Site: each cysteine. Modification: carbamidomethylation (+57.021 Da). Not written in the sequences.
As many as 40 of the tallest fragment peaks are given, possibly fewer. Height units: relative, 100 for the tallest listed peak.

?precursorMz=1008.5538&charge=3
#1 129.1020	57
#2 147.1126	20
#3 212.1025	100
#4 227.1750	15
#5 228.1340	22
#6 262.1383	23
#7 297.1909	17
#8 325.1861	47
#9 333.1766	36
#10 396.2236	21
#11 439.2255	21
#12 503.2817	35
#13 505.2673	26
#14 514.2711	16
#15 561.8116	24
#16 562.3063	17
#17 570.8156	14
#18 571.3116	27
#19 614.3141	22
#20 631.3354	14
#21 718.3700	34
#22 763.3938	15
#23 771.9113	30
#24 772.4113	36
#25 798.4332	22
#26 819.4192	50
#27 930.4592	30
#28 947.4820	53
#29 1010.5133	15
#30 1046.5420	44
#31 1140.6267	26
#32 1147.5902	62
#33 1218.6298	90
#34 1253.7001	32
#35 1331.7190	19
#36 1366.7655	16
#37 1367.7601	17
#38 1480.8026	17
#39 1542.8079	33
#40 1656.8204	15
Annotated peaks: 147.1126 is y1; 262.1383 is y2; 333.1766 is y3; 503.2817 is y5; 631.3354 is y6; 718.3700 is y7; 819.4192 is y8; 947.4820 is y9; 1046.5420 is y10; 1147.5902 is y11; 1218.6298 is y12; 1331.7190 is y13; 1542.8079 is y15; 771.9113 is y15^2; 571.3116 is b5; 798.4332 is b7; 514.2711 is b9^2; 1140.6267 is b10; 570.8156 is b10^2; 1253.7001 is b11; 129.1020 is y1-H2O; 614.3141 is y6-NH3; 930.4592 is y9-NH3; 763.3938 is y15-NH3^2; 1010.5133 is b9-NH3; 505.2673 is b9-H2O^2; 561.8116 is b10-H2O^2; 562.3063 is b10-NH3^2; 212.1025 is internal NP; 227.1750 is internal LL; 228.1340 is internal NI; 325.1861 is internal INP; 396.2236 is internal PNIA; 439.2255 is internal INPN; 772.4113 is y15^2 iso1
Assignment: ALKEENIQTLLINPNIATVQTSQGLADK as its M+1 isotope
Conf.: 90%
Next best: -
Modified residues: none
Formula: C131H224N36O45
Intensity explained: 93%
Species: Homo sapiens
Neutral mass: 3022.640 Da (M+1 peak)

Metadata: Sample: Homo sapiens. Experimental condition: strain: primary erythroid progenitor (CFU-E) cells; material: whole cell lysate; clinical group: healthy donor; treatment: unstimulated, growth factor deprived; method: label-free LC-MS/MS, Q Exactive. Protease used: trypsin. Fragmented by HCD.